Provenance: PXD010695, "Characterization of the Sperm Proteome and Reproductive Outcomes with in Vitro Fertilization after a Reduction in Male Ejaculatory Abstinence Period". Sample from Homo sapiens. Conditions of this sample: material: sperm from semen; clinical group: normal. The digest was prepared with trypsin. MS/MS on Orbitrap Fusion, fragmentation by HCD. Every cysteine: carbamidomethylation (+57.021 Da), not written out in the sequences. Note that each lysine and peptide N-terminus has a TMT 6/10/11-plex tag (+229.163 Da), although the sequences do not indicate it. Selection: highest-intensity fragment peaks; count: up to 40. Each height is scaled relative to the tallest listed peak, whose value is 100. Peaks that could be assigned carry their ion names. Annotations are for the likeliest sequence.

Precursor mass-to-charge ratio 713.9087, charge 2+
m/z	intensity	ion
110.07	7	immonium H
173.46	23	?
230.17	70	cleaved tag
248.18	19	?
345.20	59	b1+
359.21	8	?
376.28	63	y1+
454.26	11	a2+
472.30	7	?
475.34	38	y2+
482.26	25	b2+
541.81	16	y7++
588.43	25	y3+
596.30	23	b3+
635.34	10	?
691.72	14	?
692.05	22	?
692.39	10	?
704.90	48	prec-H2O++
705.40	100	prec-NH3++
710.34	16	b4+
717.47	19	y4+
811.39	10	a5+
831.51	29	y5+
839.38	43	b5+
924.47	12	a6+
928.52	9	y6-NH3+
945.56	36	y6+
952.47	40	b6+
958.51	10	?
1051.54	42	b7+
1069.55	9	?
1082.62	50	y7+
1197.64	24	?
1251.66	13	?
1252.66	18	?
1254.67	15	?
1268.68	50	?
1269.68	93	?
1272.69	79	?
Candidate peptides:
#1 DHNNEIVK, probability 99%
Modifications: only the fixed ones
Calculated monoisotopic mass: 1425.7982 Da
Matched intensity: 65%
Backbone bonds with an ion: 7 of 7
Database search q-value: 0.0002
Protein's organism: Homo sapiens
Precursor neutral mass: 1425.803 Da